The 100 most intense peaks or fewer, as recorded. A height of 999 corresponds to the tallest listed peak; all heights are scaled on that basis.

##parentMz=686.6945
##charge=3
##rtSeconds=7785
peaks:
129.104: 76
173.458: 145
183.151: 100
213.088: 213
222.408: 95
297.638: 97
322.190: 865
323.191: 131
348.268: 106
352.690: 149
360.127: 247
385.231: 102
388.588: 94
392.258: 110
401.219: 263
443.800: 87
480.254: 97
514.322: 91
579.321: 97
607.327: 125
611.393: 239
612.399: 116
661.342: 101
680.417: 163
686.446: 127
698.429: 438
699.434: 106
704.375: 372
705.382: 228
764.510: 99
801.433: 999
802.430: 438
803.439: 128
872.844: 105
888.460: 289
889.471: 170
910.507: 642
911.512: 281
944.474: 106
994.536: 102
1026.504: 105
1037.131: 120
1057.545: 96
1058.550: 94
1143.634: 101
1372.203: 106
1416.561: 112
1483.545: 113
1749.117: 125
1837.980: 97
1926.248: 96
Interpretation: LRDILSPDM[+15.9949]ISPPLGDFR, confident
Modified residues: oxidation on M9
Molecular formula: C91H148N24O28S
Monoisotopic mass: 2057.0616 Da
Error: +0.1 ppm
From protein: Cdc42 effector protein 3 (CDC42EP3, Q9UKI2)
Location: 22-39
Species: Homo sapiens
Neutral mass: 2057.062 Da
Ion assignments: 213.088 = PD internal, 322.190 = y(2), 323.191 = y(2) isotope, 352.690 = y(6)^2, 360.127 = PDM[+15.9949] internal, 401.219 = y(7)^2, 607.327 = y(5), 611.393 = b(5), 612.399 = b(5) isotope, 680.417 = b(6)-18, 698.429 = b(6), 699.434 = b(6) isotope, 704.375 = y(6), 705.382 = y(6) isotope, 801.433 = y(7), 802.430 = y(7) isotope, 803.439 = y(7) 2nd isotope, 888.460 = y(8), 889.471 = y(8) isotope, 910.507 = b(8), 911.512 = b(8) isotope, 1057.545 = b(9), 1058.550 = b(9) isotope

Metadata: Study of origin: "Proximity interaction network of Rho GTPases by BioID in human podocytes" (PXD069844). The specimen is from Homo sapiens. Sample conditions: material: immortalized podocytes, streptavidin pulldown; treatment: BioID bait Cdc42; genotype: nucleotide-free mutant. enzyme=trypsin. The instrument in this experiment was Orbitrap Fusion.